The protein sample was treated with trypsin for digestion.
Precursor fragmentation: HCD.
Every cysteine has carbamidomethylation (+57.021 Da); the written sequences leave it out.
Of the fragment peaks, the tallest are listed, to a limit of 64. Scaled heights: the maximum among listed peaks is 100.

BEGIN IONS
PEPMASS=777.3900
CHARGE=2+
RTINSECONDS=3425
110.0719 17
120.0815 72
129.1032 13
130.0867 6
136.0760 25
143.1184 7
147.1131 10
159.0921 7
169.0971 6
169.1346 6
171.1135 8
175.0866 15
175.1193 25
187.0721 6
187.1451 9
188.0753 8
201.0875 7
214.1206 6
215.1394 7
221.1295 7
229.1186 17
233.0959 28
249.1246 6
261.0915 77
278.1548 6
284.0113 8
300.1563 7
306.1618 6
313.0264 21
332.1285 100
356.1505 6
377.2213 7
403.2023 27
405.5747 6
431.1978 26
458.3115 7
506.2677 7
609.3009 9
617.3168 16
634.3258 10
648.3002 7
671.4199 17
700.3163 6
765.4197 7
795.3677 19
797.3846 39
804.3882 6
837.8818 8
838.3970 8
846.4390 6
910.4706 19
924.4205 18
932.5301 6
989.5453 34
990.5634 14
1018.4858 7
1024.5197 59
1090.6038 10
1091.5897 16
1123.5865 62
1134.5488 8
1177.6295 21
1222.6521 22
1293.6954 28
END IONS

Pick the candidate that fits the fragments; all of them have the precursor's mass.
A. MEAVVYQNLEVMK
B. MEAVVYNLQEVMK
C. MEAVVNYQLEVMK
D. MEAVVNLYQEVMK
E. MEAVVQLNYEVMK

Choose D, MEAVVNLYQEVMK. Matched b and y ions per candidate: 11 for A, 12 for B, 12 for C, 14 for D and 11 for E.

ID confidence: 99%
Fragment matches:
mz,ion
129.1032,y1-H2O
130.0867,y1-NH3
136.0760,immonium Y
143.1184,AV-CO internal
147.1131,y1
171.1135,AV internal
201.0875,EA internal
214.1206,VN internal
233.0959,a2
261.0915,b2
278.1548,y2
300.1563,EAV internal
332.1285,b3
377.2213,y3
403.2023,a4
431.1978,b4
506.2677,y4
634.3258,y5
797.3846,y6
910.4706,y7
1024.5197,y8
1123.5865,y9
1222.6521,y10
1293.6954,y11
Probably co-isolated: LDFSTGNFNVLAVR [z=2] - y1 175.1193, b2 229.1186, y4 458.3115, y6 671.4199, y8 932.5301, y10 1090.6038, y11 1177.6295